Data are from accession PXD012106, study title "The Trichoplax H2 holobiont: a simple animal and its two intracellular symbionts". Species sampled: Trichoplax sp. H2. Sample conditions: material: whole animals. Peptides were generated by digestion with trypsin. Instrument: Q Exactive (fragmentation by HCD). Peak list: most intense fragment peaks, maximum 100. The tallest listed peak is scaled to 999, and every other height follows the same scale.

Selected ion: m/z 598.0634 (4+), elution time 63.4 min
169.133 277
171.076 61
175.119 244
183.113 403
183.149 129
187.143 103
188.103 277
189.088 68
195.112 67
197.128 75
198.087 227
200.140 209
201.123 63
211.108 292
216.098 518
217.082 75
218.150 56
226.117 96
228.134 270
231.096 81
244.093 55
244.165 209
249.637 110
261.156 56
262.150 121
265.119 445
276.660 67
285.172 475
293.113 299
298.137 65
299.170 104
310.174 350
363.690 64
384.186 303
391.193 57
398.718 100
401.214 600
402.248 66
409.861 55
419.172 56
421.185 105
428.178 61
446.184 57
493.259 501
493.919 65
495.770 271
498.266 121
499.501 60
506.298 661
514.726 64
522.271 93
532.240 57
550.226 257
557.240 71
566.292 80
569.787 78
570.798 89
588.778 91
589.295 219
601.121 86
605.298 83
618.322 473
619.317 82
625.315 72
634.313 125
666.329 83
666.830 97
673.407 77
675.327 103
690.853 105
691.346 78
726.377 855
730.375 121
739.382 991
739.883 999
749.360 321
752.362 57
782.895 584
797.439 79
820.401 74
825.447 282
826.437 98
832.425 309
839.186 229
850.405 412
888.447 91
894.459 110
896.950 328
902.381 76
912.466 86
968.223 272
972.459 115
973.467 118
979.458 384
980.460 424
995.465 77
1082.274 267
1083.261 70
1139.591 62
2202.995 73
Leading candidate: KGSQPVEVSPIEHSHRDPVYK (prob. 99%)
Molecular formula: C105H165N31O33 | Monoisotopic mass: 2388.2186 Da | Mass error: +2.5 ppm | Share of listed intensity explained: 41% | Bond coverage: 11 of 20 | Protein: Uncharacterized protein (TRIADDRAFT_20628, B3RPX3) | Position in protein: 247-267 | Neutral mass: 2388.224 Da | Residues whose order the peaks leave open: K1-Q4, H13-D17, P18-V19, Y20-K21
Annotated peaks: 739.883 = y12 2+ isotope, 739.382 = y12 2+, 726.377 = b7, 506.298 = y4, 401.214 = b4, 782.895 = y13 2+, 493.259 = y12 3+, 310.174 = y2, 896.950 = y15 2+, 832.425 = y14 2+, 384.186 = b4-NH3, 825.447 = b8, 634.313 = y10 2+, 498.266 = b5, 730.375 = y12-H2O 2+, 249.637 = b5 2+, 894.459 = b9-H2O, 690.853 = y11 2+, 299.170 = b6 2+, 522.271 = y13 3+, 888.447 = y15-NH3 2+, 912.466 = b9, 569.787 = y9 2+, 625.315 = y10-H2O 2+, 363.690 = b7 2+
Likely co-fragmented peptide: NTETMSENLR/2 at m/z 597.77, with 175.119 = y1, 216.098 = b2, 402.248 = y3, 446.184 = b4, 618.322 = y5, 749.360 = y6, 850.405 = y7